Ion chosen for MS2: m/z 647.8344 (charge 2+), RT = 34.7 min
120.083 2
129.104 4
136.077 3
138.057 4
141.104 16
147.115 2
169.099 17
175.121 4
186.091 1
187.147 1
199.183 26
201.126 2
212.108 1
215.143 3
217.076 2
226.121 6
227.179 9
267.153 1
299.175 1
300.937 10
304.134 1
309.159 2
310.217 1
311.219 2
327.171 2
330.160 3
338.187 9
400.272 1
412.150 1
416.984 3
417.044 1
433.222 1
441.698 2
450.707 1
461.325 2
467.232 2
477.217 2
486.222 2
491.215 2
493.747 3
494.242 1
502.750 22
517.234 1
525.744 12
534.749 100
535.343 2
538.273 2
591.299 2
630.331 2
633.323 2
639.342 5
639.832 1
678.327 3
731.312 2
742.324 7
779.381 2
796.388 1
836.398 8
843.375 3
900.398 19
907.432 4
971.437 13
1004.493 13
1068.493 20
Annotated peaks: y1 (175.121); y2 (338.187); y3 (467.232); y4 (538.273); y6 (742.324); y7 (843.375); y8 (900.398); y8++ (450.707); y9 (971.437); y9++ (486.222); y10 (1068.493); y10++ (534.749); b2 (227.179); y6-CH4SO (678.327); y7-CH4SO (779.381); y8-CH4SO (836.398); y8-H2O++ (441.698); y9-CH4SO (907.432); y9-H2O++ (477.217); y10-CH4SO (1004.493); y10-CH4SO++ (502.750); y10-H2O++ (525.744); a2 (199.183); int PA-CO (141.104); int PA (169.099); int PAG (226.121); int PAGT (327.171); immonium Y (136.077)
Likeliest peptide: IIPAGTGM[Oxidation]AEYR - 99%
PTMs: oxidation on M8 | Formula: C56H91N15O18S | Monoisotopic mass: 1293.6387 Da | Bonds covered: 9 of 11 | Neutral mass: 1293.654 Da | Residues whose order the peaks leave open: G7-M8

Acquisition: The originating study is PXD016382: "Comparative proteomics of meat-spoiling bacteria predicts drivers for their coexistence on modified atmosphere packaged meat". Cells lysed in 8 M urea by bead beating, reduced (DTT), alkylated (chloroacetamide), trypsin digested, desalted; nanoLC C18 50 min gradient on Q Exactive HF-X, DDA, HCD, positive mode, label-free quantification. The proteins were cleaved with trypsin. Acquired on Q Exactive HF-X with HCD.